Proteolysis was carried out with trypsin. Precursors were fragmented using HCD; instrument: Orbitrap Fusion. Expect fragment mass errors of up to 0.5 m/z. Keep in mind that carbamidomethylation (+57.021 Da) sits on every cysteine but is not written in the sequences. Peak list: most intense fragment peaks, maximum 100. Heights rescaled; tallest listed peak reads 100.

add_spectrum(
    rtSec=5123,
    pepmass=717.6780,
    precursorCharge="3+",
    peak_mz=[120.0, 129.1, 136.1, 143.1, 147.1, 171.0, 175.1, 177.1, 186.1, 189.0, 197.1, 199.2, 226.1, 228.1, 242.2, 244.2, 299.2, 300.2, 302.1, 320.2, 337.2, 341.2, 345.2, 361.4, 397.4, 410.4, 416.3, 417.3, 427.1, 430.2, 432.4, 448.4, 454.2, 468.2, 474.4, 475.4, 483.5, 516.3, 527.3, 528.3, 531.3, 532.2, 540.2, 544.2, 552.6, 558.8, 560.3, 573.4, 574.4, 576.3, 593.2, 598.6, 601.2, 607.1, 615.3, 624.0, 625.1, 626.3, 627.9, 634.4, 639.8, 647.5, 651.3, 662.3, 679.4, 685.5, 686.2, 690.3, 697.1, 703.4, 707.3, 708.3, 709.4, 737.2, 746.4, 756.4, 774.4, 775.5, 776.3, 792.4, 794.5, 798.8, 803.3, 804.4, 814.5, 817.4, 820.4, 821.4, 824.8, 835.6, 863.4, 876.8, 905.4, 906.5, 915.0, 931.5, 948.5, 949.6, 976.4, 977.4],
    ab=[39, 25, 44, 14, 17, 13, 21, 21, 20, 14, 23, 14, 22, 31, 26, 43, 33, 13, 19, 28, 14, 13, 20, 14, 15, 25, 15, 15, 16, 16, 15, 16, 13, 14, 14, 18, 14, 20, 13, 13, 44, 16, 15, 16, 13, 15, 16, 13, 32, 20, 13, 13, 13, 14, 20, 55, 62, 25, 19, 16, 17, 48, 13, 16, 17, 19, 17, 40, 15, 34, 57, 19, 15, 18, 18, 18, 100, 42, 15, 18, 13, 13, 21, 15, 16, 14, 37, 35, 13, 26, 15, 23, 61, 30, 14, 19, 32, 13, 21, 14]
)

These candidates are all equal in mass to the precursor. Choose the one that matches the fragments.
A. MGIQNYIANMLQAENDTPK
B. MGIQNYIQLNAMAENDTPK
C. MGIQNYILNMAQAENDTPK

B = MGIQNYIQLNAMAENDTPK.

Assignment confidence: firm, 99%
Interpreted peaks: 129.1: y1-H2O, 136.1: imm Y, 147.1: y1, 171.0: b2-H2O, 189.0: b2, 226.1: y2-H2O, 244.2: y2, 302.1: b3, 345.2: y3, 430.2: b4, 531.3: b9++, 544.2: b5, 574.4: y5, 624.0: b11++, 690.3: b6-NH3, 703.4: y6, 707.3: b6, 708.3: b6 iso1, 774.4: y7, 775.5: y7 iso1, 820.4: b7, 905.4: y8, 906.5: y8 iso1, 931.5: b8-NH3, 948.5: b8, 949.6: b8 iso1, 976.4: y9, 977.4: y9 iso1